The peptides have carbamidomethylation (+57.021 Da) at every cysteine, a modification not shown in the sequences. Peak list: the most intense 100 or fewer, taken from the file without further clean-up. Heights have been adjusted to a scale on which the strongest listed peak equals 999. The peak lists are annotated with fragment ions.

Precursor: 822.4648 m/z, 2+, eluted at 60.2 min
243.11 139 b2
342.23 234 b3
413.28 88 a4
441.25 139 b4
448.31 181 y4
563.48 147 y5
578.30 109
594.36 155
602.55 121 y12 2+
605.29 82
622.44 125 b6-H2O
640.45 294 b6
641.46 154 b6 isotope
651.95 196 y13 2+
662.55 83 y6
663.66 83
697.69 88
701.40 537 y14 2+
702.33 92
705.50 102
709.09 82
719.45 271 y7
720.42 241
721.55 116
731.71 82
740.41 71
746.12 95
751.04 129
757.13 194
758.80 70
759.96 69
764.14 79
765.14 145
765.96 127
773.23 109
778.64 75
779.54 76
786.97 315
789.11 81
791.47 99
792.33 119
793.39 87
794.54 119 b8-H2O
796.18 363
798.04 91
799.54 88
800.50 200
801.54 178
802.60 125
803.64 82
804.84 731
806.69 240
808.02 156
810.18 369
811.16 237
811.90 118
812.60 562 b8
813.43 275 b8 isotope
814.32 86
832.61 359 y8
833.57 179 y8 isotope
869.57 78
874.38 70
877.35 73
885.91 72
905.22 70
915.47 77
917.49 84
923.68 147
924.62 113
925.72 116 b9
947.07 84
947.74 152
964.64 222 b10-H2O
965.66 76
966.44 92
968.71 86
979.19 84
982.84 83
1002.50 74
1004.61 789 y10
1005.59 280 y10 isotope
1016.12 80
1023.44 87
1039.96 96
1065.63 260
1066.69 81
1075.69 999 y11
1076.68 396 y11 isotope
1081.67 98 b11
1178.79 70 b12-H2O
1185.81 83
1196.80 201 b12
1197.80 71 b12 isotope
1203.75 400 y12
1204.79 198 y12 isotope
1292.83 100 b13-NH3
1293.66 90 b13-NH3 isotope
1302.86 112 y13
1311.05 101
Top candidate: IEVVKAGDLGVDLTSK (0.99)
Modifications: none
Theoretical neutral mass: 1642.9142 Da
Precursor mass error: +0.5 ppm
Protein: Electron transfer flavoprotein subunit beta (Etfb, Q9DCW4)
Order taken from the database: I1-E2, G7-D8, L13-K16

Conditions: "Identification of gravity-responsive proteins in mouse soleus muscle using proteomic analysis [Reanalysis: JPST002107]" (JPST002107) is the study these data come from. Source organism: Mus musculus. Cleavage enzyme: trypsin. MS instrument: LTQ Orbitrap Elite | fragmentation: CID. MS2 resolution: low (0.5 m/z tolerance).